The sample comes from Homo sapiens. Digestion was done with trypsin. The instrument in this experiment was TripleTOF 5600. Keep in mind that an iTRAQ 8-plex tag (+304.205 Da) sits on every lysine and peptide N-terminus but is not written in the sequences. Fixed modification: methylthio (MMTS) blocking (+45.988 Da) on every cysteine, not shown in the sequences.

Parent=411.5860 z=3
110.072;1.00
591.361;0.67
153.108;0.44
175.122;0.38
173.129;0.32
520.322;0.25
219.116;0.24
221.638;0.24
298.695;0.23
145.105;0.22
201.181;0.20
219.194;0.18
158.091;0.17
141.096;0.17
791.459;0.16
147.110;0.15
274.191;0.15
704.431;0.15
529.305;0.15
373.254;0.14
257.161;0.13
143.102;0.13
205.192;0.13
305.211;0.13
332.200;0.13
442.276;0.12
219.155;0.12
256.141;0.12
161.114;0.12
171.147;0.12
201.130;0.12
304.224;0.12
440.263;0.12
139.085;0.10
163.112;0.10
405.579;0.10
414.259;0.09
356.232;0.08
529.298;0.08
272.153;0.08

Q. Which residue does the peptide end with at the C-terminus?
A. It is arginine (R).

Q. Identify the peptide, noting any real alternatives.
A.
#1 HSLAFVVR (prob. 0.99)

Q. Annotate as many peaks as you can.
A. 110.072 [imm. H]; 158.091 [y1-NH3]; 175.122 [y1]; 221.638 [b1++]; 257.161 [y2-NH3]; 274.191 [y2]; 305.211 [tag ion]; 332.200 [internal LAF]; 356.232 [y3-NH3]; 373.254 [y3]; 405.579 [parent-H2O+++]; 442.276 [b1]; 520.322 [y4]; 529.305 [b2]; 591.361 [y5]